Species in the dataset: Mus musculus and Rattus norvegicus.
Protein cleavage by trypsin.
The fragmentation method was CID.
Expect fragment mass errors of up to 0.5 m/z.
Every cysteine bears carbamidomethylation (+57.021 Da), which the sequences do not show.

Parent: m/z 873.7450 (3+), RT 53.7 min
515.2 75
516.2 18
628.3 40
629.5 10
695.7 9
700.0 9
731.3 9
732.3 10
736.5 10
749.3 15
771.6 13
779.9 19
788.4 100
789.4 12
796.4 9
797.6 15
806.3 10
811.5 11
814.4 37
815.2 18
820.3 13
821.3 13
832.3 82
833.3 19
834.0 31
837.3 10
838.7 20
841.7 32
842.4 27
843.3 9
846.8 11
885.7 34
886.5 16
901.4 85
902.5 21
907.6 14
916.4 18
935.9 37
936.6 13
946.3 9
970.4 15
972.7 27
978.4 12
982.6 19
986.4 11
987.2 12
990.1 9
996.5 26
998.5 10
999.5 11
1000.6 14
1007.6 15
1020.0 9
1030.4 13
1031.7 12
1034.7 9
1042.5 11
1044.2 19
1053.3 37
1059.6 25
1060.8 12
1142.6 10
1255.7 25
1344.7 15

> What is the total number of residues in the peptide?
Residue count: 26.

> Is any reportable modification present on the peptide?
No, none to report.

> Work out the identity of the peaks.
y5 515.2
y6 628.3
y7 788.4
y8 901.4
y10 1059.6
y14++ 736.5
y15++ 779.9
y17++ 885.7
y18++ 935.9
y19++ 986.4
b8 749.3
b14 1344.7
b19++ 916.4
b20++ 996.5
b21++ 1053.3
y10-NH3 1042.5
b8-H2O 731.3
b9-H2O 832.3
b19-H2O++ 907.6
y5 iso1 516.2
y6 iso1 629.5
y7 iso1 789.4
b9-H2O iso1 833.3
y8 iso1 902.5
y10 iso1 1060.8

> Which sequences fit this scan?
DSVDSGSTTPNSPVSESALCIPSSPK
Posterior probability: 99%

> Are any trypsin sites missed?
It has none.

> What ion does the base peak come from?
The peak at m/z 788.4 belongs to y7, i.e. the last 7 residues (CIPSSPK), charge 1+.